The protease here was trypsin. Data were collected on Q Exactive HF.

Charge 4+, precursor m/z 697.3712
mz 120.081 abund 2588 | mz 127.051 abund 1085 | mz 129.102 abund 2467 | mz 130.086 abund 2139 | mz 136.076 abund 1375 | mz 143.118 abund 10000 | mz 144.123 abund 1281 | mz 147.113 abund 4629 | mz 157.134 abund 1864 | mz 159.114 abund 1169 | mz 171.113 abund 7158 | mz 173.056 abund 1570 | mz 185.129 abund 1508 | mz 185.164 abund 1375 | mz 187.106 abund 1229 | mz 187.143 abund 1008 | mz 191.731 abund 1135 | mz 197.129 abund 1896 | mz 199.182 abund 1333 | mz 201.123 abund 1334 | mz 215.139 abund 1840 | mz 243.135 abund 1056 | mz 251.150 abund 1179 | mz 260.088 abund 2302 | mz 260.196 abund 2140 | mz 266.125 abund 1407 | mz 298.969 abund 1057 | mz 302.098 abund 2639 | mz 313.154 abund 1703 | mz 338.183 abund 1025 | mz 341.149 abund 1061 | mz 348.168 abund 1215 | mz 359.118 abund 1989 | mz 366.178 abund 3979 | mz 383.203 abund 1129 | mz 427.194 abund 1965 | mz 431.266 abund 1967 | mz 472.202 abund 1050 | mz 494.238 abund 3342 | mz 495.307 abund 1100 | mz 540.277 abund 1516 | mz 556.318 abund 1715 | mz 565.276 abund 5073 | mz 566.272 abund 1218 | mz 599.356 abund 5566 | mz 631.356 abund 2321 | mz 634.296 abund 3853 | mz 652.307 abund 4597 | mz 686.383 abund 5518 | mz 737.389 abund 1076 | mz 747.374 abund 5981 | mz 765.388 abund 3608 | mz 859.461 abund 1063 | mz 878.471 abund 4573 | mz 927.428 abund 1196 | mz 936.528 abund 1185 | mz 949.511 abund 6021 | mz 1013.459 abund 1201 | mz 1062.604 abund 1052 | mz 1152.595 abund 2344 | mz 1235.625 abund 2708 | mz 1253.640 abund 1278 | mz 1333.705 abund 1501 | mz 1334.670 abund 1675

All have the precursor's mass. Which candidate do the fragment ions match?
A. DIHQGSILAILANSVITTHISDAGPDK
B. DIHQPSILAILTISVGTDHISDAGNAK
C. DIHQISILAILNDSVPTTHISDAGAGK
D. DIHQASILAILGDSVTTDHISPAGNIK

Choice D (DIHQASILAILGDSVTTDHISPAGNIK). Matched fragment ions of the b and y series: 3 for A, 3 for B, 4 for C and 17 for D.

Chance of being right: 99%
Explained peaks: 129.102 = y1-H2O, 130.086 = y1-NH3, 143.118 = int. LG-CO, 144.123 = int. LG-CO iso1, 147.113 = y1, 157.134 = int. LA-CO, 159.114 = int. SV-CO, 171.113 = int. LG, 173.056 = int. GD, 185.129 = int. LA, 187.106 = int. SV, 201.123 = a2, 243.135 = y5-NH3++, 251.150 = int. IH, 260.088 = int. GDS, 260.196 = y2, 266.125 = int. HQ, 313.154 = int. SPAG, 338.183 = a3, 348.168 = b3-H2O, 366.178 = b3, 383.203 = b7++, 431.266 = y4, 494.238 = b4, 565.276 = b5, 599.356 = y6, 634.296 = b6-H2O, 652.307 = b6, 686.383 = y7, 747.374 = b7-H2O, 765.388 = b7, 859.461 = b17-H2O++, 878.471 = b8, 936.528 = y9, 949.511 = b9, 1062.604 = b10, 1152.595 = y11, 1235.625 = y12-H2O, 1253.640 = y12